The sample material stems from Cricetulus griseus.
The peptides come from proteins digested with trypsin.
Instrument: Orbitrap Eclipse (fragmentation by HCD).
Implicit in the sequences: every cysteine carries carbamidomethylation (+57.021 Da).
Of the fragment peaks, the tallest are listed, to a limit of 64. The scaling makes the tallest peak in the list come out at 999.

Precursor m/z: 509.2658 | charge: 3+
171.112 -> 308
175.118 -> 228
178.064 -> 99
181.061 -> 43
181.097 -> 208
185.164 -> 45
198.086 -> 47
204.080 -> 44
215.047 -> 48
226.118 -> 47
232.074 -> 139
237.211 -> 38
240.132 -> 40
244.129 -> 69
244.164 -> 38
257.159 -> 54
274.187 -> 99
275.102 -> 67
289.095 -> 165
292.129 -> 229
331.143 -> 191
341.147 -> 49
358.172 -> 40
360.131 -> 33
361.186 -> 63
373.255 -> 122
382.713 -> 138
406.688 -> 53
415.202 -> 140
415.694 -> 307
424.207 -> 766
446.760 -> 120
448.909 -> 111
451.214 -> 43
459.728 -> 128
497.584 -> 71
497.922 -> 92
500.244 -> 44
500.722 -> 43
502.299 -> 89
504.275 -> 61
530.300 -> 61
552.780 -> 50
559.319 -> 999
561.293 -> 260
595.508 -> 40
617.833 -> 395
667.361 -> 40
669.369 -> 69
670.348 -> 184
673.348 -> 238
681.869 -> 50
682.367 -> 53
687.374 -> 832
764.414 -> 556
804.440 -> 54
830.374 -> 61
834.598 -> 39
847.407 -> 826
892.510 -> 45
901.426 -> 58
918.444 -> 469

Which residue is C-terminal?
R, that is, arginine.

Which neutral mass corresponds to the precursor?
Neutral mass = 3 × (m/z − 1.00728) = 1524.776 Da.

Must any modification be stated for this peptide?
Negative.

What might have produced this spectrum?
YQINDKPHNQIR
Match probability: 0.99

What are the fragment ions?
y1 = 175.12, b2-NH3 = 275.10, b2 = 292.13, internal NDK = 358.17, y6(2+) = 382.71, y7(2+) = 446.76, y8(2+) = 504.28, y4 = 530.30, y9-NH3(2+) = 552.78, y9(2+) = 561.29, y10(2+) = 617.83, y5 = 667.36, y11-NH3(2+) = 673.35, y11(2+) = 681.87, y11(2+) M+1 = 682.37, y6 = 764.41, y7 = 892.51
Apparently also in the isolation window: VACQGEVVR (2+, m/z 509.26): b2 = 171.11, y2 = 274.19, b3 = 331.14, y3 = 373.26, y4 = 502.30, y5 = 559.32, y6 = 687.37, y7 = 847.41, y8 = 918.44